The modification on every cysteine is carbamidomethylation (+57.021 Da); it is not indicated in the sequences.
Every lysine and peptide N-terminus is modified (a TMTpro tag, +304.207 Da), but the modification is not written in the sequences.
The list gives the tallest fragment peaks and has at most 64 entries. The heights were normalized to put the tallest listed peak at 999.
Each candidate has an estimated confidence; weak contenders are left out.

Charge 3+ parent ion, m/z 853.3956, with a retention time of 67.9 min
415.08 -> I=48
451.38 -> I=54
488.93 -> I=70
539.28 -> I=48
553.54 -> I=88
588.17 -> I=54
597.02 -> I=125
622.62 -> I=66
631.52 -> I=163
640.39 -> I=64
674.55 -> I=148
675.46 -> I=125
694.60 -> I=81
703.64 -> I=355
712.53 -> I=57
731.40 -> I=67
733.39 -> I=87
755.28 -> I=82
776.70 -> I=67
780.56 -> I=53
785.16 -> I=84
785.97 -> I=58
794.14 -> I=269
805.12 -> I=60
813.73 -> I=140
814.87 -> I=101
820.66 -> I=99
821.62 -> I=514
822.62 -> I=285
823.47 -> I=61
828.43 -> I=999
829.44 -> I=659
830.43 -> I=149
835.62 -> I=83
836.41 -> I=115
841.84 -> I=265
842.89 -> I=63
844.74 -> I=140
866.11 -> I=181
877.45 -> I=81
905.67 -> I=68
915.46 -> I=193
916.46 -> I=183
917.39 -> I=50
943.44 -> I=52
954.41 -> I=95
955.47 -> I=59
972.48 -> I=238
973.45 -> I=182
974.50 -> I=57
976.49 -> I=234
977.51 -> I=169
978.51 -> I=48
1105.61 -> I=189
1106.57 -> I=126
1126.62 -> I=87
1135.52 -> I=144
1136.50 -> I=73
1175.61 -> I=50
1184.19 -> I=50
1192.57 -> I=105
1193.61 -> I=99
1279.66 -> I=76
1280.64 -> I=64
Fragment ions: 731.40 y6+, 828.43 y7+, 915.46 y8+, 972.48 y9+, 1135.52 y10+, 597.02 y11++, 841.84 y16++, 733.39 b4+, 877.45 b6+, 976.49 b7+, 1105.61 b8+, 712.53 b12++, 794.14 b13++, 866.11 b15++, 954.41 y9-H2O+, 703.64 b12-H2O++, 1192.57 y11+ or b9+, 829.44 y7+ M+1, 973.45 y9+ M+1, 977.51 b7+ M+1, 1106.57 b8+ M+1, 1136.50 y10+ M+1
Peptide matches:
1. AENNSGVESSSGYGSPGPTWDR 99%
Modified residues: only the fixed ones | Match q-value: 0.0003 | Protein's organism: Rattus norvegicus

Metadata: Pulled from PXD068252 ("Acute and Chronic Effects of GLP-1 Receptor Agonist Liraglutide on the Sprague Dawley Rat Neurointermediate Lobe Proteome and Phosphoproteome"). The biological material was derived from Rattus norvegicus. Recorded for this sample: material: neurointermediate lobe of pituitary; strain: Sprague Dawley; fraction: 12. The proteins were cleaved with trypsin. For these measurements the instrument was Orbitrap Fusion Lumos and fragmentation was done by CID. Fragments were measured at unit resolution, so match them within 0.5 m/z.